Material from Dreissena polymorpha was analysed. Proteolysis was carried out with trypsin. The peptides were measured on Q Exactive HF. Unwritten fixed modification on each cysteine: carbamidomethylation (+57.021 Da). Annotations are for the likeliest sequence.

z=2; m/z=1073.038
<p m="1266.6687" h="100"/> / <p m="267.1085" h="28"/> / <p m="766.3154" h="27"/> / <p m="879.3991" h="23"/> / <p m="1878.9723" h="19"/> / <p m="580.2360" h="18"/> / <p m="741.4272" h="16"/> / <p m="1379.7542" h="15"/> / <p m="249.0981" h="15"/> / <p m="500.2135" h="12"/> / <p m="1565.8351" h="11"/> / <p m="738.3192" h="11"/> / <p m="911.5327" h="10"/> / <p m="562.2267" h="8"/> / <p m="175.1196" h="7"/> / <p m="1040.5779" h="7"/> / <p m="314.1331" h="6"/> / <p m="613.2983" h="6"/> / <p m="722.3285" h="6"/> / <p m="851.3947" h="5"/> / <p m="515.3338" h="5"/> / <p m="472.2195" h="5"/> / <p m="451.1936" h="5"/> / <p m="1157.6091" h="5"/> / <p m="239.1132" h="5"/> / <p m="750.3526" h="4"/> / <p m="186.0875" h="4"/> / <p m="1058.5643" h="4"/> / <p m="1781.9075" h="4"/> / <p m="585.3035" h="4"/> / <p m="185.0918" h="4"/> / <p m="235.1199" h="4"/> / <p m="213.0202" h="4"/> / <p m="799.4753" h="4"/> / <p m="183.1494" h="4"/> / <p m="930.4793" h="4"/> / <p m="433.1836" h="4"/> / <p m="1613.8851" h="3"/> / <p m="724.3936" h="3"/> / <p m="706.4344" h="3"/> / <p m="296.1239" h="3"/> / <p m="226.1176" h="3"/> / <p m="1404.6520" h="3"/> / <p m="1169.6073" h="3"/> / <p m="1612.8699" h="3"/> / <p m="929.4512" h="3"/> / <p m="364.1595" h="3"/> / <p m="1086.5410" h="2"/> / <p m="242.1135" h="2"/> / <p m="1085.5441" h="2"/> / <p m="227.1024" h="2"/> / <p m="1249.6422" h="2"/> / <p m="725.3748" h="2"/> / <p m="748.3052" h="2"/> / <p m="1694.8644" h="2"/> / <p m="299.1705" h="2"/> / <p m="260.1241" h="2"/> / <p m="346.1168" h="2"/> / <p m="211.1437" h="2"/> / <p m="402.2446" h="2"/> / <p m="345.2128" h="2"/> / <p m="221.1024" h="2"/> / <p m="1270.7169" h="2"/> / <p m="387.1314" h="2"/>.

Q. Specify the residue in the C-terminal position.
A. Arginine, written R.

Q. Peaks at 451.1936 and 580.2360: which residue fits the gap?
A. The gap comes to 129.0424. The residue that fits is glutamate (E), residue mass 129.0426.

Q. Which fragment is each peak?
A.
175.1196  y1
402.2446  y3
515.3338  y4
741.4272  y6
911.5327  y8
1040.5779  y9
1169.6073  y10
585.3035  y10(2+)
1266.6687  y11
1379.7542  y12
1565.8351  y13
1694.8644  y14
1781.9075  y15
1878.9723  y16
267.1085  b2
364.1595  b3
451.1936  b4
580.2360  b5
766.3154  b6
879.3991  b7
1404.6520  b12
724.3936  y6-17
1249.6422  y11-17
249.0981  b2-18
433.1836  b4-18
562.2267  b5-18
748.3052  b6-18
239.1132  a2
738.3192  a6
183.1494  int. IP-28
185.0918  int. PS
211.1437  int. IP
227.1024  int. PE
235.1199  int. HP
296.1239  int. PSE-18
314.1331  int. PSE
500.2135  int. PSEW
613.2983  int. PSEWI

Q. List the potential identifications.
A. [Acetyl]-SHPSEWIPEEGIPELVQR
ID confidence: near certain, 99%